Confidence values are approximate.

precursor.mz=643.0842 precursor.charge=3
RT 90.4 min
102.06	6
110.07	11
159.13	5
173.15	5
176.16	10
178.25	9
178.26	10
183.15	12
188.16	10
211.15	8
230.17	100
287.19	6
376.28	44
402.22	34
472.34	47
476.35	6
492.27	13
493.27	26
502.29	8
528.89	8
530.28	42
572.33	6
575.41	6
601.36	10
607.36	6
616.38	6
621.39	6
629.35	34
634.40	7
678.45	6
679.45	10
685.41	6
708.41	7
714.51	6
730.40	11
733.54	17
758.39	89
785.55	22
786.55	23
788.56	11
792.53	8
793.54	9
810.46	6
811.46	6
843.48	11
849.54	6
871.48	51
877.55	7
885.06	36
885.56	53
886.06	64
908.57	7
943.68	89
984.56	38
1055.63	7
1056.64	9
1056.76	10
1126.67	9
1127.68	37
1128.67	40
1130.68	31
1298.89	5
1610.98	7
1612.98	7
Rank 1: [TMT6plex]-GDQVELLPIK[TMT6plex]K[TMT6plex] (near certain)
Modified residues: a TMT 6/10/11-plex tag on the N-terminus, a TMT 6/10/11-plex tag on K10 and a TMT 6/10/11-plex tag on K11 | Elemental formula: C80[13C]12H158N17[15N]3O23 | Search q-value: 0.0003 | Species: Desulfitobacterium hafniense | Measured neutral mass: 1926.231 Da
Matched peaks: 102.06 (imm(E)) | 183.15 (internal-LP-CO) | 211.15 (internal-LP) | 230.17 (whole tag) | 287.19 (b1) | 376.28 (y1) | 402.22 (b2) | 472.34 (y4(2+)) | 502.29 (a3) | 528.89 (y5(2+)) | 530.28 (b3) | 601.36 (a4) | 629.35 (b4) | 730.40 (a5) | 733.54 (y2) | 758.39 (b5) | 843.48 (a6) | 871.48 (b6) | 943.68 (y4) | 984.56 (b7) | 1056.76 (y5) | 1298.89 (y7)

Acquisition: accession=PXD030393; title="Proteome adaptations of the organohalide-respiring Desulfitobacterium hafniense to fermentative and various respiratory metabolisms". The sample is from Desulfitobacterium hafniense DCB-2. Sample details: strain: DCB-2; material: cells; extract: OFF-Gel peptide fraction; fraction: 05. For digestion, trypsin was used. Fragment spectra were generated by HCD and measured on Orbitrap Fusion Lumos.